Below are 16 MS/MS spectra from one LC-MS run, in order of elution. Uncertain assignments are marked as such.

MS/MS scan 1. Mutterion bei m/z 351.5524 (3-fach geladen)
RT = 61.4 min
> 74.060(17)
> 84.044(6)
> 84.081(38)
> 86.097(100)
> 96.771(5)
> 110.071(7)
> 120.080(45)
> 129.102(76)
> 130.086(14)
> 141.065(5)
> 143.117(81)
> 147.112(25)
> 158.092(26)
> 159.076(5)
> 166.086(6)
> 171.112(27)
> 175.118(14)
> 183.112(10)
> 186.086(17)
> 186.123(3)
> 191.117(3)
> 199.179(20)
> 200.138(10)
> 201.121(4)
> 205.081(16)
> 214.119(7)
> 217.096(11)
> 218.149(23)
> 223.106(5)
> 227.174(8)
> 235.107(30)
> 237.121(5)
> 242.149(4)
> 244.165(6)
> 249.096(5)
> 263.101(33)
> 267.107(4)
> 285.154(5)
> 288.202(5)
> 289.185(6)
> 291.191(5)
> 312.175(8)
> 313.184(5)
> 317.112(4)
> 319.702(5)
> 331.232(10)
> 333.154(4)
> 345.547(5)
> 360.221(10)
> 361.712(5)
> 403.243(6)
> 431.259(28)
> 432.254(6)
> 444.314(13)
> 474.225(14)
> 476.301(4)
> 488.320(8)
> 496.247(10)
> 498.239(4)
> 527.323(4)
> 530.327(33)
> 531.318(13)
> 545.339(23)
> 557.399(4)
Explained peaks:
- y1+, 147.112
- y1++, 74.060
- y2+, 218.149
- y3+, 331.232
- y4+, 444.314
- y5+, 557.399
- y8++, 476.301
- b4+, 496.247
- b6++, 361.712
- y1-H2O+, 129.102
- y1-NH3+, 130.086
- y2-H2O+, 200.138
- y2-NH3+, 201.121
- parent-H2O+++, 345.547
- E-H2O immonium, 84.044
- K-NH3 immonium, 84.081
- L/I immonium, 86.097
- H immonium, 110.071
Top candidate: TKEHILLAK 99%

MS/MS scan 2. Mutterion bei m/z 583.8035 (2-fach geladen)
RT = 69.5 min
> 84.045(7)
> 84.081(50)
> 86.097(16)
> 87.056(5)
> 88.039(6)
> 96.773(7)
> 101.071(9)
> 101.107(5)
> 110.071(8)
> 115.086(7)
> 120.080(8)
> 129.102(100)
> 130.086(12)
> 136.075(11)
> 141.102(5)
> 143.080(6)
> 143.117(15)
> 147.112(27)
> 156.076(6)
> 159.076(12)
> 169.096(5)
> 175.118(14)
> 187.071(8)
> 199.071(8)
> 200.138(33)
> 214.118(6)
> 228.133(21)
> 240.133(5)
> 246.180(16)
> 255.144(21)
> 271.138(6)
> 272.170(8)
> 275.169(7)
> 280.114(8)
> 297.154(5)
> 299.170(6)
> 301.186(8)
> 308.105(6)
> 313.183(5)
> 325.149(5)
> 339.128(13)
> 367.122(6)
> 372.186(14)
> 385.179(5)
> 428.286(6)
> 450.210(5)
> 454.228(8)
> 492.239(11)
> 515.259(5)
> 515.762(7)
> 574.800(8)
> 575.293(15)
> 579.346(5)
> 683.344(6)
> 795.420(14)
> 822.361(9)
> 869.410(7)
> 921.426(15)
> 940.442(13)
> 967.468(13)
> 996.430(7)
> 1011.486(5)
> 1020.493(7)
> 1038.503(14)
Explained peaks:
- y1+, 147.112
- y2+, 246.180
- y5+, 579.346
- y7+, 795.420
- y9+, 967.468
- y10+, 1038.503
- b2+, 200.138
- b4+, 372.186
- b8+, 822.361
- b9+, 921.426
- b10+, 1020.493
- y1-H2O+, 129.102
- y1-NH3+, 130.086
- b3-NH3+, 240.133
- a1+, 101.107
- parent-H2O++, 574.800
- parent-NH3++, 575.293
- K-NH3 immonium, 84.081
- D immonium, 88.039
- Y immonium, 136.075
Top candidate: KAGN(+0.98)TDAYVVK 98%

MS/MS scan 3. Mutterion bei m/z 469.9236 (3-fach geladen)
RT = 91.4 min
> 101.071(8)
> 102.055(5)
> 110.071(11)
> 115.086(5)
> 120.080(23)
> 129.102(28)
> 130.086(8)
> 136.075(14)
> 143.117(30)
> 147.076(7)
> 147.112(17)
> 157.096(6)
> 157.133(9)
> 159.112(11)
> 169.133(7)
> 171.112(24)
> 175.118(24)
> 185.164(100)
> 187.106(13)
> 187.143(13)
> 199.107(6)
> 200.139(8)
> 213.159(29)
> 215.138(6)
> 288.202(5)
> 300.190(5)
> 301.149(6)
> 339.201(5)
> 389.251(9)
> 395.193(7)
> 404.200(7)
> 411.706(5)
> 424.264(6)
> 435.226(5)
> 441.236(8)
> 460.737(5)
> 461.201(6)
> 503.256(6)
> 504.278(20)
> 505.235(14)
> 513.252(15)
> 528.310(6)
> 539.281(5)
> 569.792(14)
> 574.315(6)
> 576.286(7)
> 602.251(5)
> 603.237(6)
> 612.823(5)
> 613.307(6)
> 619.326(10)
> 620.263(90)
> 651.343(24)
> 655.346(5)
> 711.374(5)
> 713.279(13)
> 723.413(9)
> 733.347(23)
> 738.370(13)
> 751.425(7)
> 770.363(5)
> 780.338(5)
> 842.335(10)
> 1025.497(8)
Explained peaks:
- y1+, 147.112
- y5+, 574.315
- y6+, 711.374
- y9+, 1025.497
- y9++, 513.252
- y10++, 569.792
- y11++, 619.326
- b2+, 171.112
- y1-H2O+, 129.102
- y1-NH3+, 130.086
- y7-NH3++, 411.706
- a2+, 143.117
- Q immonium, 101.071
- H immonium, 110.071
Top candidate: VAVLADQHNN(+0.98)VVK 50% or VAVLADQHN(+0.98)NVVK 45%
The doubt is over which residue is modified.

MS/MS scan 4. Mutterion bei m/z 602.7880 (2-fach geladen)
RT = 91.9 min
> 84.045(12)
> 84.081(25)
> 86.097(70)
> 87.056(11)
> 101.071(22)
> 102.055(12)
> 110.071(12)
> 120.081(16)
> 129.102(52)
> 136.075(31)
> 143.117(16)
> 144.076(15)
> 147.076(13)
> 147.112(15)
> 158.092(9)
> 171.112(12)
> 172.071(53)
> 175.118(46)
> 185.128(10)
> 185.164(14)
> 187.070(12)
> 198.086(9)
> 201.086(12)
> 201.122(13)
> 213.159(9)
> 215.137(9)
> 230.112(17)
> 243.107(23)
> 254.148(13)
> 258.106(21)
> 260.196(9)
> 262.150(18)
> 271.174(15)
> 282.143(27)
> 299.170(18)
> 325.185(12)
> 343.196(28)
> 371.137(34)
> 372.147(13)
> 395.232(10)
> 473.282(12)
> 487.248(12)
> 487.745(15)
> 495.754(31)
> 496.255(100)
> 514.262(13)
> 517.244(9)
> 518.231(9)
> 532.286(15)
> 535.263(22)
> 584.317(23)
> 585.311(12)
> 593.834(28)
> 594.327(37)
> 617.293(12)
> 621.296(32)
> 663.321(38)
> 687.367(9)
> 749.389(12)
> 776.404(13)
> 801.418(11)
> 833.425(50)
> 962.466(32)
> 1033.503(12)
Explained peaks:
- y1+, 175.118
- y2+, 262.150
- y4+, 535.263
- y5+, 663.321
- y6+, 776.404
- y7+, 833.425
- y8+, 962.466
- y9+, 1033.503
- b2+, 172.071
- b3+, 243.107
- b4+, 372.147
- y1-NH3+, 158.092
- y4-NH3+, 518.231
- a1+, 87.056
- a2+, 144.076
- internal GAE, 258.106
- internal GIQ, 299.170
- E-H2O immonium, 84.045
- L/I immonium, 86.097
- Q immonium, 101.071
- E immonium, 102.055
Top candidate: (+57.02)-GGAEGIQC(+57.02)LSR 70% or another sequence or form 30%

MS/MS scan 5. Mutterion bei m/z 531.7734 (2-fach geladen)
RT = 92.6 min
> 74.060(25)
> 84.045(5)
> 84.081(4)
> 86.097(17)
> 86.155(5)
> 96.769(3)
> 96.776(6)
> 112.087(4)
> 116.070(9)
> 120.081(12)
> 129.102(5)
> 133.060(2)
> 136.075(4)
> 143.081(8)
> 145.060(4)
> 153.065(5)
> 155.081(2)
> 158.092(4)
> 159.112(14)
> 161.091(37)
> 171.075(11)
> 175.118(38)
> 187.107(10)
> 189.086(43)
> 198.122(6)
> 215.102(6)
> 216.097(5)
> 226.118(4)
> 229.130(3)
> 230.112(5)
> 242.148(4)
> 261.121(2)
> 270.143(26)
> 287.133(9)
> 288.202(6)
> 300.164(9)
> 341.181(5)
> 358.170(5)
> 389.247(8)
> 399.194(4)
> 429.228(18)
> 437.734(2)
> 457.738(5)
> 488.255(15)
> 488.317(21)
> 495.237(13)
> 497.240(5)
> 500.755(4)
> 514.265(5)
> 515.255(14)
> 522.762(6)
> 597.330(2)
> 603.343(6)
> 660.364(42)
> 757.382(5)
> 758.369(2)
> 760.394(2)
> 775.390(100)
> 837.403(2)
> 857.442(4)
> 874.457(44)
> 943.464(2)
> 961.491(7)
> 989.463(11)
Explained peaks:
- y3+, 399.194
- y5+, 597.330
- y6+, 760.394
- y7+, 857.442
- y7++, 429.228
- y8++, 457.738
- y1-H2O+, 129.102
- parent-NH3++, 522.762
- K-NH3 immonium, 84.081
- F immonium, 120.081
- Y immonium, 136.075
Top candidate: FGPYVVHDK picked at isotope +1 75% or another sequence or form 25%

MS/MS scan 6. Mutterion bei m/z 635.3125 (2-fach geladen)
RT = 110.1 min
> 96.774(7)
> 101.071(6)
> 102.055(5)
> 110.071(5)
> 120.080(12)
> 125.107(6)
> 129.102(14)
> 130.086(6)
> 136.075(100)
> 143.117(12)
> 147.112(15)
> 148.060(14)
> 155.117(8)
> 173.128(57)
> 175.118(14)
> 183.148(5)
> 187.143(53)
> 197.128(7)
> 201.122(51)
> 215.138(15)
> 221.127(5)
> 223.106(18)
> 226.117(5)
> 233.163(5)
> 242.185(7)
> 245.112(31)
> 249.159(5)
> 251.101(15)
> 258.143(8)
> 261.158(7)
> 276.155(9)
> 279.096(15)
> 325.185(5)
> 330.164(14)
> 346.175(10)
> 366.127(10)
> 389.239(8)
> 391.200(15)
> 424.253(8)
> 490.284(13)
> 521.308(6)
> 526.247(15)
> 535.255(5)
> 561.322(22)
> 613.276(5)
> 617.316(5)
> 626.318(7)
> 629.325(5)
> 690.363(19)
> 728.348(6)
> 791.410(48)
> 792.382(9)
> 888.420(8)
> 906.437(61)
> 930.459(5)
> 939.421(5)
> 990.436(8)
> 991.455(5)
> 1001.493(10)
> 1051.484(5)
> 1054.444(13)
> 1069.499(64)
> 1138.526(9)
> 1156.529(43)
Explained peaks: none made
Top candidate: none found

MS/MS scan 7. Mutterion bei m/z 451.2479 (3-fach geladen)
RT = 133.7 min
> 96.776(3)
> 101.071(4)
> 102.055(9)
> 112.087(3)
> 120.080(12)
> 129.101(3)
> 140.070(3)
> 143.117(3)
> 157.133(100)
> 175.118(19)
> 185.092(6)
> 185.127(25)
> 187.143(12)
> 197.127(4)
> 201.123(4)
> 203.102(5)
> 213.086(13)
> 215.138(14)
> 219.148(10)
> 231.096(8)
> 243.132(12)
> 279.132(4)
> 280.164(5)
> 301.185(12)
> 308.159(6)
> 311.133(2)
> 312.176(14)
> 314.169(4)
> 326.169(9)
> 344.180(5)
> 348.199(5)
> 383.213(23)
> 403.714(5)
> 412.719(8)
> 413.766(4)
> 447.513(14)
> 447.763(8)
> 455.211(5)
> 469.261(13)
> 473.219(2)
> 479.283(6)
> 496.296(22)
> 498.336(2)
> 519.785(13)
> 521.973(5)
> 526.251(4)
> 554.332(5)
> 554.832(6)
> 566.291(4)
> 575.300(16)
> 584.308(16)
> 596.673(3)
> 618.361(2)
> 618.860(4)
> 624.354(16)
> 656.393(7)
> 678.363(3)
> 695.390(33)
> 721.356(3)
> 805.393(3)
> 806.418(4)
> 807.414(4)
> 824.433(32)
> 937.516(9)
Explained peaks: none made
Top candidate: none found

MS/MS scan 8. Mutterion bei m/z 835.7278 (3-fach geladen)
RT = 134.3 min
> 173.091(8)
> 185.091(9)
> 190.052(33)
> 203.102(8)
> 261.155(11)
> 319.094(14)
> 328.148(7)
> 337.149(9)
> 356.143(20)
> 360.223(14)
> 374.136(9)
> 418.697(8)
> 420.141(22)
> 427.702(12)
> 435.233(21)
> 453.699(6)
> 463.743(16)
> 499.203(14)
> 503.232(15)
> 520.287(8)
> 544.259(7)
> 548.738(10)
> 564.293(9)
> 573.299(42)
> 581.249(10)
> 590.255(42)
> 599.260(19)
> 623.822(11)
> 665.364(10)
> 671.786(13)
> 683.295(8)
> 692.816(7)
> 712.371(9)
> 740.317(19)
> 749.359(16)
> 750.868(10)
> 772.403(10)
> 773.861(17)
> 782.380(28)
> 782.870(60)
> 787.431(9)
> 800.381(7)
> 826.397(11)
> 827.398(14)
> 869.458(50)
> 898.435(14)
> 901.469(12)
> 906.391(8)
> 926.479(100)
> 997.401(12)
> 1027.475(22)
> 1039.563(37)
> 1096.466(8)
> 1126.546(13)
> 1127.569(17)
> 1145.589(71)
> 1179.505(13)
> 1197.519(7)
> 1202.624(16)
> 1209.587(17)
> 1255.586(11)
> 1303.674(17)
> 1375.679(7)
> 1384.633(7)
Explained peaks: none made
Top candidate: unidentified

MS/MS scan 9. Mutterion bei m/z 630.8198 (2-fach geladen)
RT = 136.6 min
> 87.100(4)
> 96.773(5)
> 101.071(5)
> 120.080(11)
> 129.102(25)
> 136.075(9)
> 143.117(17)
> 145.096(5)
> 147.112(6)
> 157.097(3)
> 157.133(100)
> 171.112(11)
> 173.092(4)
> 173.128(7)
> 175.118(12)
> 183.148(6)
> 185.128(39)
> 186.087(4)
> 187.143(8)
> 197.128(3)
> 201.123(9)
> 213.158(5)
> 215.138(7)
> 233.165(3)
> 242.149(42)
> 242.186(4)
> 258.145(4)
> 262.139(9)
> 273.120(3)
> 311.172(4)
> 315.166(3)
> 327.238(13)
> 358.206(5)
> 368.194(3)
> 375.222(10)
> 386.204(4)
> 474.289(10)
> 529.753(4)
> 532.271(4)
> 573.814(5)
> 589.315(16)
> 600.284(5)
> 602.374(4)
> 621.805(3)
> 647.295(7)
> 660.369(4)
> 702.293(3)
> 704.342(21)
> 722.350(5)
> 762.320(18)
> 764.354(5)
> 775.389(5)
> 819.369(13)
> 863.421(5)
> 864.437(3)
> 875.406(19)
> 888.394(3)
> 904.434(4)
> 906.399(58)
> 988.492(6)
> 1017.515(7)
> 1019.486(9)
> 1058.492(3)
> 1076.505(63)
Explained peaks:
- y1+, 147.112
- y2+, 262.139
- y3+, 375.222
- y4+, 474.289
- y5+, 589.315
- y6+, 704.342
- y7+, 819.369
- y8+, 906.399
- y9+, 1019.486
- y10+, 1076.505
- b2+, 185.128
- b3+, 242.149
- y1-H2O+, 129.102
- y8-H2O+, 888.394
- y10-H2O+, 1058.492
- y10-H2O++, 529.753
- a2+, 157.133
- parent-H2O++, 621.805
- internal IG-CO, 143.117
- internal IG, 171.112
- internal LS-CO, 173.128
- internal LS, 201.123
- internal VL, 213.158
- internal GLS, 258.145
Top candidate: AIGLSDN(+0.98)DVLDK 99%

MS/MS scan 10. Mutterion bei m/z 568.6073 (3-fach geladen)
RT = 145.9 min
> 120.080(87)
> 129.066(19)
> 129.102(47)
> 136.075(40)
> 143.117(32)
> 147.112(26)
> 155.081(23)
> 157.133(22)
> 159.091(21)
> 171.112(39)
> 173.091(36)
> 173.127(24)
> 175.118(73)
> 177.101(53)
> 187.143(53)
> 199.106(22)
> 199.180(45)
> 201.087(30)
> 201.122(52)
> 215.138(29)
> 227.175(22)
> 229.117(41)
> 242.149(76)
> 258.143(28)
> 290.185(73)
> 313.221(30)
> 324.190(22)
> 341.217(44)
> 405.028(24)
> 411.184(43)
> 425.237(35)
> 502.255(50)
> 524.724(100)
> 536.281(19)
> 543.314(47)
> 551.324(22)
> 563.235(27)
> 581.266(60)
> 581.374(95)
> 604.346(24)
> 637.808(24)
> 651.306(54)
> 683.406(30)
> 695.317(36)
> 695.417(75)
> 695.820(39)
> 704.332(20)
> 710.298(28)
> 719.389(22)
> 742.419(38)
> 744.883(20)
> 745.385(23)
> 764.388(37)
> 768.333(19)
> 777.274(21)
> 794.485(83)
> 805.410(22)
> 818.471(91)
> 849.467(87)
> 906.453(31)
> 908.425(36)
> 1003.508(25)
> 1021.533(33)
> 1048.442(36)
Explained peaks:
- y1+, 175.118
- y5+, 563.235
- y10+, 1048.442
- y10++, 524.724
- y11++, 581.266
- y12++, 637.808
- y13++, 695.317
- b2+, 201.087
- b4-H2O+, 411.184
- a2+, 173.091
- internal IGS, 258.143
- F immonium, 120.080
- y13++ isotope, 695.820
Top candidate: EAIDLIGSGHFSEGDR picked at isotope +1 99%

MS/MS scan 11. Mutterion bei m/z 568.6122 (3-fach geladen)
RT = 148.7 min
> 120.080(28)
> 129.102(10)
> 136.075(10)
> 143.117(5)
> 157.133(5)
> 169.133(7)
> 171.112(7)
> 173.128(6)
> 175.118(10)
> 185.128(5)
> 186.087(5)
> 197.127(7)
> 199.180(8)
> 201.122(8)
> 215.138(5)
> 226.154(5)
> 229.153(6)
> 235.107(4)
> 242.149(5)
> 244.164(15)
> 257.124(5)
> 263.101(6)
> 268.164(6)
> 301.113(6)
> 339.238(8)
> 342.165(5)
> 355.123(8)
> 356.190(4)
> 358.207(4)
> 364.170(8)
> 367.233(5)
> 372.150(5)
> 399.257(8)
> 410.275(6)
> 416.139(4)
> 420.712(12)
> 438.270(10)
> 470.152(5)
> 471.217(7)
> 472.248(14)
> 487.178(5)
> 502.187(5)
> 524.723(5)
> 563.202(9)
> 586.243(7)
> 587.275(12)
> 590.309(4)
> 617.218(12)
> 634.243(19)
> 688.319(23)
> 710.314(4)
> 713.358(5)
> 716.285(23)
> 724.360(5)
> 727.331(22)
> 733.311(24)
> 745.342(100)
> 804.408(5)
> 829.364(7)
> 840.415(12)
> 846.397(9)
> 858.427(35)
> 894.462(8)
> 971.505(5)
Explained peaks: none made
Top candidate: no reliable match

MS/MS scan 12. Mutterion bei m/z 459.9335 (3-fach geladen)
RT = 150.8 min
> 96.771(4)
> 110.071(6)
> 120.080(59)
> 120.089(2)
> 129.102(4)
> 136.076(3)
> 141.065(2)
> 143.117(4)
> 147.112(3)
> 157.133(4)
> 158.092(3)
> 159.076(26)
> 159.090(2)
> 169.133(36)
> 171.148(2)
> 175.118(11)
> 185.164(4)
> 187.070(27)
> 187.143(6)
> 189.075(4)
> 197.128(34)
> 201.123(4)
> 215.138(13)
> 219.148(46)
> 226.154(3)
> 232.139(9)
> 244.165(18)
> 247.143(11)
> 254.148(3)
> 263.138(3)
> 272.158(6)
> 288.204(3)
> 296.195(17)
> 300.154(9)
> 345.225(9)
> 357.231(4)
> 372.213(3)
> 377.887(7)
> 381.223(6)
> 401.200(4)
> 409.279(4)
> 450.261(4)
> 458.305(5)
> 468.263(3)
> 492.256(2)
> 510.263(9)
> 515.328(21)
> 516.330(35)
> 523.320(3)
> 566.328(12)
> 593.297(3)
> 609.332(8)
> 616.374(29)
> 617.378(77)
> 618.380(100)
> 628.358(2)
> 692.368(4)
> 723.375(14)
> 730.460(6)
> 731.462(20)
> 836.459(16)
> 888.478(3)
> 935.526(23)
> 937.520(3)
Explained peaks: none made
Top candidate: no confident match

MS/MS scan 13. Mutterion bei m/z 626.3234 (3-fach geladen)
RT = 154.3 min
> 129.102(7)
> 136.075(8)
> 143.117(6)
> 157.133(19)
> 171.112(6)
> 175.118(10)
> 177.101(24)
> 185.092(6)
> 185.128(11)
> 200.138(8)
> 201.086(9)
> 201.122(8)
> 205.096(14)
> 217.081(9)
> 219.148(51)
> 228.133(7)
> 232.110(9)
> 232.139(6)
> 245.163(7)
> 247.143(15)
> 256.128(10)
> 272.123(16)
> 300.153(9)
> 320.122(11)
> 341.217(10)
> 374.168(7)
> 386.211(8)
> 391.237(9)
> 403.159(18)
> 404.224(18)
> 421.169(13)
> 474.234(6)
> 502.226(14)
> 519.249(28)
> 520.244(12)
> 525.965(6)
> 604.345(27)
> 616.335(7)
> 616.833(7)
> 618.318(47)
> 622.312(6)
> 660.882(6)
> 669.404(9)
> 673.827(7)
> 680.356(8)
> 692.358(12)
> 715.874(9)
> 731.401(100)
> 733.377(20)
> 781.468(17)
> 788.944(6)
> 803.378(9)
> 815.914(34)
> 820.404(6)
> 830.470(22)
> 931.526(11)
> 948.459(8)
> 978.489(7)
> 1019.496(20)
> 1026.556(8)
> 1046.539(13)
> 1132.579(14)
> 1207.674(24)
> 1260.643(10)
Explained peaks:
- y7+, 820.404
- y8+, 948.459
- y9+, 1019.496
- y10+, 1132.579
- y11+, 1260.643
- y12++, 680.356
- y13++, 715.874
- y15++, 815.914
- b2+, 247.143
- y1-H2O+, 129.102
- y7-NH3+, 803.378
- y11-NH3++, 622.312
- a2+, 219.148
- internal AEA, 272.123
- internal VAE, 300.153
- internal VQL, 341.217
Top candidate: FVAEAVQLAQEETGEKK 99%

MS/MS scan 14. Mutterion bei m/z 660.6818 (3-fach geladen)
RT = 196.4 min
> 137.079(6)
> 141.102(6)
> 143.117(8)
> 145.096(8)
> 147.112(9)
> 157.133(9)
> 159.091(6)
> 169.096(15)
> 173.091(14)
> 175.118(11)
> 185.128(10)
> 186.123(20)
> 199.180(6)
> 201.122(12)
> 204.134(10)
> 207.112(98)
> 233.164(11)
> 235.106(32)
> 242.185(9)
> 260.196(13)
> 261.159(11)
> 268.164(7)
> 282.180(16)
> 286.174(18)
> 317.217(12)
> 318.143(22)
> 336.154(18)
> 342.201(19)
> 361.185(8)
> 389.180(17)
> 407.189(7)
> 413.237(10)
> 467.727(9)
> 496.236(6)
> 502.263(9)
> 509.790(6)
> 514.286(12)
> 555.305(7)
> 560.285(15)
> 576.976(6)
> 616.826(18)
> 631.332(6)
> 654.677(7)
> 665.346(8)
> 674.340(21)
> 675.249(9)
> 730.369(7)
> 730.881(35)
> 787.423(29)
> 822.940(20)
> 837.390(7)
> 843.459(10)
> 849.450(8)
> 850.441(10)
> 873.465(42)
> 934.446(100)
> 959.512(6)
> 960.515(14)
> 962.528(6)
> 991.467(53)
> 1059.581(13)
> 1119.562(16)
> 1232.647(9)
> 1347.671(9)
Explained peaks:
- y1+, 147.112
- y2+, 260.196
- y5+, 665.346
- y7+, 837.390
- y8+, 934.446
- y8++, 467.727
- y9+, 1119.562
- y9++, 560.285
- y10+, 1232.647
- y10++, 616.826
- y11+, 1347.671
- y11++, 674.340
- y12++, 730.881
- y13++, 787.423
- y14++, 822.940
- y15++, 873.465
- b2+, 235.106
- b3+, 336.154
- b4+, 407.189
- y2-H2O+, 242.185
- b3-H2O+, 318.143
- b4-H2O+, 389.180
- b5-H2O+, 502.263
- b7-H2O+, 730.369
- b8-H2O+, 843.459
- a2+, 207.112
- parent-H2O+++, 654.677
- internal TA-CO, 145.096
- internal AL-CO, 157.133
- internal TA, 173.091
- internal AL, 185.128
- internal TAL-H2O, 268.164
- internal TAL, 286.174
- internal LLD, 342.201
- internal ALLD, 413.237
Top candidate: AYTALLDLK(+57.02)PGDEFEIK 70% or another sequence or form 30%

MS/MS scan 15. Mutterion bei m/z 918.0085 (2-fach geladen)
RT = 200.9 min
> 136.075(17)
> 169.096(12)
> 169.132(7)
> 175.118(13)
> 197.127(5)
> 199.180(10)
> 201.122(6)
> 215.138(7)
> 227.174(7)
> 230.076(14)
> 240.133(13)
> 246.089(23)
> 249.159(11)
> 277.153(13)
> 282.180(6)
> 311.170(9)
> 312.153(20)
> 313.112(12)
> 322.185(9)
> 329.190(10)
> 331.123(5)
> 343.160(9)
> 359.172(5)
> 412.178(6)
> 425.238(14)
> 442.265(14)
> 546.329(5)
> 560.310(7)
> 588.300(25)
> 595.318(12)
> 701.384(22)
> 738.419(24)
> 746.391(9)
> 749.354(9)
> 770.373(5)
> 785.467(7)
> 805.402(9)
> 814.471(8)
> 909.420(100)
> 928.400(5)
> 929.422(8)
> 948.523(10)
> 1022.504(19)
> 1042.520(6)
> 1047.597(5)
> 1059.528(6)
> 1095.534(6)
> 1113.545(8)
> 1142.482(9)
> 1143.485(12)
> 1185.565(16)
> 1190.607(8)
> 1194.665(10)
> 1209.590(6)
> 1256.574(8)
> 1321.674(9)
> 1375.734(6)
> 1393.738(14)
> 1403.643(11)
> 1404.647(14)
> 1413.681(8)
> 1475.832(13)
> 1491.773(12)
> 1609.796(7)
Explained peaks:
- y1+, 175.118
- y3+, 329.190
- y8+, 785.467
- y9+, 948.523
- y10+, 1047.597
- y11+, 1194.665
- y14+, 1475.832
- y14++, 738.419
- b2+, 246.089
- b3+, 359.172
- Y immonium, 136.075
Top candidate: MNIPAIFVYGGTIKPGR picked at isotope +1 99%

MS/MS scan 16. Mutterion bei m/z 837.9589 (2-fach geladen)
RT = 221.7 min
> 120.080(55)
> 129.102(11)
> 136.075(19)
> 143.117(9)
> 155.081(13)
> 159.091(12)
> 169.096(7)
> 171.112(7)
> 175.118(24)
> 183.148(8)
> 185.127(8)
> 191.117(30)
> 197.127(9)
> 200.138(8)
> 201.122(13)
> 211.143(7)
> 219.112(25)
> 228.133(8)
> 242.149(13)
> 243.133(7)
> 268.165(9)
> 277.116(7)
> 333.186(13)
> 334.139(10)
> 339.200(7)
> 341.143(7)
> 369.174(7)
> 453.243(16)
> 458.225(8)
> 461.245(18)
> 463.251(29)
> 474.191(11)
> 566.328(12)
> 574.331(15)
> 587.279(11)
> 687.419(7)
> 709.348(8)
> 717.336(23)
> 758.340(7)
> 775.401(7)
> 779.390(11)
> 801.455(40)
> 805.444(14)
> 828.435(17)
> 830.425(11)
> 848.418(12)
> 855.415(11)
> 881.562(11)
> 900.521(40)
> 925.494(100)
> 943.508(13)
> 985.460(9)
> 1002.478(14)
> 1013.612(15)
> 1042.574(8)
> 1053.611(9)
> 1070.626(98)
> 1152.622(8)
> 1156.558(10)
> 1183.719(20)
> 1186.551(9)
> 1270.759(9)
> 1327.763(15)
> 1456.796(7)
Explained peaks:
- y1+, 175.118
- y3+, 333.186
- y4+, 461.245
- y5+, 574.331
- y6+, 687.419
- y7+, 801.455
- y8+, 900.521
- y9+, 1013.612
- y10+, 1070.626
- y11+, 1183.719
- y12+, 1270.759
- y13+, 1327.763
- y14+, 1456.796
- b2+, 219.112
- b8+, 775.401
- y10-NH3+, 1053.611
- b5-H2O+, 474.191
- b6-H2O+, 587.279
- a2+, 191.117
- internal IG-CO, 143.117
- internal IG, 171.112
- internal NL-CO, 200.138
- internal SI, 201.122
- internal NL, 228.133
- internal LQ, 242.149
- internal FE, 277.116
- internal FEG, 334.139
- F immonium, 120.080
Top candidate: AFEGSIGLVNLLQASR 99%

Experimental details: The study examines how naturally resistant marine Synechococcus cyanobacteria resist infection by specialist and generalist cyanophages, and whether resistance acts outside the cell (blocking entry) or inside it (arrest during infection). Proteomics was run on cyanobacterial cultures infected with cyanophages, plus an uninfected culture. Sample details: organism: Synechococcus; treatment: cyanophage infection. The proteins had been digested by trypsin. Fragment spectra were generated by HCD and measured on Q Exactive.